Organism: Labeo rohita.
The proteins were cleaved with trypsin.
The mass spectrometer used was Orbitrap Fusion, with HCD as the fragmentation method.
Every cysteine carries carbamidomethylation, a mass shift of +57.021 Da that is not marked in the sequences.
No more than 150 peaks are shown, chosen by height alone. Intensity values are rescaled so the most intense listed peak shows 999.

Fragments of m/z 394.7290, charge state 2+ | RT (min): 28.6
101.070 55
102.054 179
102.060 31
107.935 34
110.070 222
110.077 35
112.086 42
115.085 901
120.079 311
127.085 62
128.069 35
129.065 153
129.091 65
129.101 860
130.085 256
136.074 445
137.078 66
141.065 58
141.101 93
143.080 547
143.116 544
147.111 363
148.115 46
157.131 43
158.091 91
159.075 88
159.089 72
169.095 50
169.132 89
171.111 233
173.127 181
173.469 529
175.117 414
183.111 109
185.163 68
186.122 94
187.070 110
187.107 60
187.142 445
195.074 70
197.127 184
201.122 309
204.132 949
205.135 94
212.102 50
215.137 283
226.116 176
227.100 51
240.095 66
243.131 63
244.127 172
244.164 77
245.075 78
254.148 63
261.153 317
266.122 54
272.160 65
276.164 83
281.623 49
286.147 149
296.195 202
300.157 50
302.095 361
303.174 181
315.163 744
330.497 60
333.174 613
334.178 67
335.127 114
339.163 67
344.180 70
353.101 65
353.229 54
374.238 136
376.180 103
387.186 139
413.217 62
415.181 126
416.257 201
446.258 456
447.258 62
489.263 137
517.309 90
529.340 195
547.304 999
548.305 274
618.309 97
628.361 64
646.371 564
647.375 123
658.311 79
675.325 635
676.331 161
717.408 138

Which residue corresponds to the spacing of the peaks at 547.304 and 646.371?
Taking the difference yields 99.067, in agreement with valine (V), residue mass 99.068.

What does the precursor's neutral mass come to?
The neutral mass is 787.443 Da, from (m/z − 1.00728) × 2.

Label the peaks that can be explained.
* 147.111 = y1
* 204.132 = y2
* 333.174 = y3
* 446.258 = y4
* 547.304 = y5
* 646.371 = y6
* 717.408 = y7
* 143.080 = b2
* 129.101 = y1-18
* 130.085 = y1-17
* 186.122 = y2-18
* 187.107 = y2-17
* 315.163 = y3-18
* 628.361 = y6-18
* 115.085 = a2
* 254.148 = internal AVT-18
* 272.160 = internal AVT
* 344.180 = internal TLE
* 102.054 = Imm-E
* 148.115 = y1 M+1
* 205.135 = y2 M+1
* 334.178 = y3 M+1
* 447.258 = y4 M+1
* 548.305 = y5 M+1
* 647.375 = y6 M+1

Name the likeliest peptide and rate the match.
1. AAVTLEGK 99%

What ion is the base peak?
m/z 547.304 is identified as y5, representing the last 5 residues (TLEGK), charge 1+.

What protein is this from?
Vinculin (ROHU_002322, A0A498NZL4), residues 489 to 496; it is shared, with other genes numbering 1.

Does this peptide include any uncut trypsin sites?
The peptide contains none.

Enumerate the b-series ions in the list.
b2.